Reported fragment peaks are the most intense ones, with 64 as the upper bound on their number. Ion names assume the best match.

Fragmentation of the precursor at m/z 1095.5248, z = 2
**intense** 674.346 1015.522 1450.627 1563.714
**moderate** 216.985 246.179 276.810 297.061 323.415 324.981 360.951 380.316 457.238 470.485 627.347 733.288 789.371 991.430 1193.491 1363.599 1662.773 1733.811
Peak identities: y6 = 674.35; y7 = 789.37; y9 = 991.43; y11 = 1193.49; y13 = 1363.60; y14 = 1450.63; y15 = 1563.71; y16 = 1662.77; y17 = 1733.81; b6 = 457.24; b8 = 627.35
Rank 1: AGASGIAVISAVSDSDDPETATR, very likely
Elemental formula: C89H148N26O38
Calculated monoisotopic mass: 2189.0448 Da
Error: -4.4 ppm
Share of listed intensity explained: 75%
Neutral mass: 2189.035 Da
Residues the ladder does not order: A1-I6, A11-V12, S13-D14, S15-D16, P18-R23

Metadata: Organism of origin: Chlorobaculum tepidum TLS. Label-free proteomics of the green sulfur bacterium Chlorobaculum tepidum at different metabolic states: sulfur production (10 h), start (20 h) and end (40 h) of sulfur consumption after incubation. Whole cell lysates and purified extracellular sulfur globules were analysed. Proteins were proteolysed with trypsin. Precursors were fragmented using HCD.